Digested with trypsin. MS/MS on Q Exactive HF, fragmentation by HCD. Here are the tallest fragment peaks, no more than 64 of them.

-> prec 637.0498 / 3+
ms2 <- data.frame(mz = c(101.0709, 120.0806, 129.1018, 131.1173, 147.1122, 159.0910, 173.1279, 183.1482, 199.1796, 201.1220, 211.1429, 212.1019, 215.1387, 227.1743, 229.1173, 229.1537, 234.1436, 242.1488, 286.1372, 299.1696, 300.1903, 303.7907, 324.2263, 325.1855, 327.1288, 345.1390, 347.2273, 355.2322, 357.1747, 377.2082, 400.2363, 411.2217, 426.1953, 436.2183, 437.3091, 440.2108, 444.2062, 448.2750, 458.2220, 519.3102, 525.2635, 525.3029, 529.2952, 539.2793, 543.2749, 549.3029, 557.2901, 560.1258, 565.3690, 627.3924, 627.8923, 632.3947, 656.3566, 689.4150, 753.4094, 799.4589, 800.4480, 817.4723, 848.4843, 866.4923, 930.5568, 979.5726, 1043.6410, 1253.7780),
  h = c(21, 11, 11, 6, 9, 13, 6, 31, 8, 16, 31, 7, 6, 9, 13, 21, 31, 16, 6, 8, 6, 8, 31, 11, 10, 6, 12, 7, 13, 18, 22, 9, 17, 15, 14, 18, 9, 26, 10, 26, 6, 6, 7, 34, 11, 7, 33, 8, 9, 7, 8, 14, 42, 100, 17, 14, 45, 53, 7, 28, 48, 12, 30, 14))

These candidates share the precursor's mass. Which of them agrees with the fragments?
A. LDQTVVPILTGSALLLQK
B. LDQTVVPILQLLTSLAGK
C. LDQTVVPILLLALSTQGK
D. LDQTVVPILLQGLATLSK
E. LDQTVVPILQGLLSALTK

D fits best. In terms of matched b and y ions, the counts are 13 for A, 14 for B, 14 for C, 20 for D and 15 for E.

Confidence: very high, 99%
Assignments: 147.11 y1, 234.14 y2, 347.23 y3, 448.28 y4, 519.31 y5, 632.39 y6, 689.42 y7, 817.47 y8, 930.56 y9, 1043.64 y10, 1253.78 y12, 627.39 y12(2+), 229.12 b2, 357.17 b3, 458.22 b4, 557.29 b5, 656.36 b6, 753.41 b7, 866.49 b8, 979.57 b9, 129.10 y1-H2O, 799.46 y8-H2O, 800.45 y8-NH3, 400.24 y8-H2O(2+), 440.21 b4-H2O, 539.28 b5-H2O, 848.48 b8-H2O, 201.12 a2, 529.30 a5, 183.15 internal PI-CO, 199.18 internal IL-CO, 211.14 internal PI, 215.14 internal TL, 227.17 internal IL, 242.15 internal LQ, 299.17 internal LQG, 300.19 internal TVV, 324.23 internal PIL, 327.13 internal DQT-H2O, 345.14 internal DQT, 355.23 internal LLQ, 437.31 internal PILL, 444.21 internal DQTV, 565.37 internal PILLQ, 101.07 imm Q, 627.89 y12(2+) iso1